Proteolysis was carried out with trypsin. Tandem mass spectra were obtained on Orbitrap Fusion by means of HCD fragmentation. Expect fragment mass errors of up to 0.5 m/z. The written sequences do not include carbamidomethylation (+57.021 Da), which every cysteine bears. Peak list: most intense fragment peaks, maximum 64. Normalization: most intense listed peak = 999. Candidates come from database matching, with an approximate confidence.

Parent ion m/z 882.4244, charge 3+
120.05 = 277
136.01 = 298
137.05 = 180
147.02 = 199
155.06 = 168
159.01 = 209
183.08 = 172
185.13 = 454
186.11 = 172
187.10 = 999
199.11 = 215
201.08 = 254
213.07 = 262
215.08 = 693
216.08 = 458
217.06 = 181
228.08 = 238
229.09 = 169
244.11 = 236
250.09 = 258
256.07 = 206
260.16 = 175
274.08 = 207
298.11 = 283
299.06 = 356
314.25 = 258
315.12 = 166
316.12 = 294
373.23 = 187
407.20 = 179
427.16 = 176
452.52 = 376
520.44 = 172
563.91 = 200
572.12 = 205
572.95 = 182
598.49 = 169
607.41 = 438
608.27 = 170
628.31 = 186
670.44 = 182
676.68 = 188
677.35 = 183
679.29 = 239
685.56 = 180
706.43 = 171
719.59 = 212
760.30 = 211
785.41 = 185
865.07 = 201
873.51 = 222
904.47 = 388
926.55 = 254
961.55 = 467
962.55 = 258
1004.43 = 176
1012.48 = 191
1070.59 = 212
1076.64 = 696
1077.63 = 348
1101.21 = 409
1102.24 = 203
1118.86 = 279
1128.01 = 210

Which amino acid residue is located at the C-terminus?
Residue: lysine (K).

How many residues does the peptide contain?
25 residues in total.

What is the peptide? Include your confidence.
DVTEGSSNAHDEDVIDGPTVSIFIK
Confidence in the match: 99%

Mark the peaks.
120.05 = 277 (imm F)
136.01 = 298 (n/a)
137.05 = 180 (n/a)
147.02 = 199 (y(1))
155.06 = 168 (n/a)
159.01 = 209 (n/a)
183.08 = 172 (n/a)
185.13 = 454 (n/a)
186.11 = 172 (n/a)
187.10 = 999 (a(2))
199.11 = 215 (n/a)
201.08 = 254 (n/a)
213.07 = 262 (n/a)
215.08 = 693 (b(2))
216.08 = 458 (n/a)
217.06 = 181 (n/a)
228.08 = 238 (n/a)
229.09 = 169 (n/a)
244.11 = 236 (n/a)
250.09 = 258 (n/a)
256.07 = 206 (n/a)
260.16 = 175 (y(2))
274.08 = 207 (n/a)
298.11 = 283 (b(3)-H2O)
299.06 = 356 (n/a)
314.25 = 258 (n/a)
315.12 = 166 (n/a)
316.12 = 294 (b(3))
373.23 = 187 (n/a)
407.20 = 179 (y(3))
427.16 = 176 (b(4)-H2O)
452.52 = 376 (n/a)
520.44 = 172 (y(4))
563.91 = 200 (n/a)
572.12 = 205 (n/a)
572.95 = 182 (n/a)
598.49 = 169 (n/a)
607.41 = 438 (y(5))
608.27 = 170 (y(5) 13C)
628.31 = 186 (n/a)
670.44 = 182 (b(13)-H2O^2)
676.68 = 188 (n/a)
677.35 = 183 (n/a)
679.29 = 239 (b(13)^2)
685.56 = 180 (n/a)
706.43 = 171 (y(6))
719.59 = 212 (n/a)
760.30 = 211 (n/a)
785.41 = 185 (b(15)^2)
865.07 = 201 (n/a)
873.51 = 222 (n/a)
904.47 = 388 (y(8))
926.55 = 254 (n/a)
961.55 = 467 (y(9))
962.55 = 258 (y(9) 13C)
1004.43 = 176 (n/a)
1012.48 = 191 (n/a)
1070.59 = 212 (n/a)
1076.64 = 696 (y(10))
1077.63 = 348 (y(10) 13C)
1101.21 = 409 (y(21)^2)
1102.24 = 203 (n/a)
1118.86 = 279 (n/a)
1128.01 = 210 (n/a)

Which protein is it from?
Multiple RNA-binding domain-containing protein 1 (MRD1, Q06106), residues 644 to 668.

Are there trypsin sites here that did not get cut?
No site was missed.

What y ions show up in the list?
y1, y2, y3, y4, y5, y6, y8, y9, y10 and y21.